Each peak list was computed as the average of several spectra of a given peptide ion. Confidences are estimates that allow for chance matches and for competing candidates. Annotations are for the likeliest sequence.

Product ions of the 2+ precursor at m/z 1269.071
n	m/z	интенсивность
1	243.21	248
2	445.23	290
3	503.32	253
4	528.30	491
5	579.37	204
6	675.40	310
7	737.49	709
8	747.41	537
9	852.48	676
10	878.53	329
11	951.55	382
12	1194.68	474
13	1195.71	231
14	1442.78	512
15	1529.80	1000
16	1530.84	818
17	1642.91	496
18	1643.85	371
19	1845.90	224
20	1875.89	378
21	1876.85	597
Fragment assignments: y6 737.49, y7 +D 852.48, y8 +V 951.55, y10 +NE 1194.68, y12 +TF 1442.78, y13 +S 1529.80, y14 +L 1642.91, b4 445.23, b5-H2O 528.30, b6-H2O 675.40, b7-NH3 747.41, b8-NH3 or y15-H2O^2 878.53, y10 isotope 1195.71, y13 isotope 1530.84, y14 isotope 1643.85
Suggested sequence: DSQNTFAMLSTFNEVDMTNLMK
Posterior probability: 0.90
PTMs: none
Calculated monoisotopic mass: 2536.1284 Da

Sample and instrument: Sample organism: Zea mays. The technique used to fragment the peptides was HCD. Fragments were measured at unit resolution, so match them within 0.5 m/z.